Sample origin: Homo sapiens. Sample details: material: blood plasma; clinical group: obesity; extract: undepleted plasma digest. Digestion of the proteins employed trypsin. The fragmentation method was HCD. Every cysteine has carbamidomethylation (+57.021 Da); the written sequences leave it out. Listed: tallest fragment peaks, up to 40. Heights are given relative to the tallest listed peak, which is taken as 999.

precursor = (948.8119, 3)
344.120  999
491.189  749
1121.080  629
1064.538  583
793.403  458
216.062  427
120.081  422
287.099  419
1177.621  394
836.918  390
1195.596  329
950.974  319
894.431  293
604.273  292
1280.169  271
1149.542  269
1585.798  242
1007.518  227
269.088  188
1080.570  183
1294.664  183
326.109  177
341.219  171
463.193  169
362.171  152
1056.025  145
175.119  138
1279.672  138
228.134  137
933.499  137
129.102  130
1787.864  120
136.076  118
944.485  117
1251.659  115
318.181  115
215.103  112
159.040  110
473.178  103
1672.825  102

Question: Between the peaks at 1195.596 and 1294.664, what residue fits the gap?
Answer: The residue mass of valine (V) is 99.068, which matches the gap of 99.068.

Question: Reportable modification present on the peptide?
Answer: Yes. The peptide carries the following: carbamylation on the N-terminus.

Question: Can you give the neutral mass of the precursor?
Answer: Neutral mass = 3 × (m/z − 1.00728) = 2843.414 Da.

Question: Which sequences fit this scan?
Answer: [Carbamyl]-DGAGFLINLIDSPGHVDFSSEVTAALR - confident

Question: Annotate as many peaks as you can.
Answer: 175.12 y1; 933.50 y9; 1080.57 y10; 1195.60 y11; 1294.66 y12; 1585.80 y15; 793.40 y15^2+; 1672.83 y16; 836.92 y16^2+; 1787.86 y17; 894.43 y17^2+; 950.97 y18^2+; 1007.52 y19^2+; 1064.54 y20^2+; 1121.08 y21^2+; 1177.62 y22^2+; 1279.67 y24^2+; 159.04 b1; 216.06 b2; 287.10 b3; 344.12 b4; 491.19 b5; 604.27 b6; 944.49 b9; 1056.03 y20-NH3^2+; 269.09 b3-H2O; 326.11 b4-H2O; 473.18 b5-H2O; 463.19 a5; 215.10 int(VD); 228.13 int(IN); 318.18 int(GFL); 341.22 int(LIN); 362.17 int(VDF); 120.08 imm(F); 1280.17 y24^2+ isotope

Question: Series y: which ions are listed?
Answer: y1, y9, y10, y11, y12, y15, y16, y17, y18, y19, y20, y21, y22 and y24.

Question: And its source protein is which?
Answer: Elongation factor 2 (EEF2, P13639), residues 94 to 120.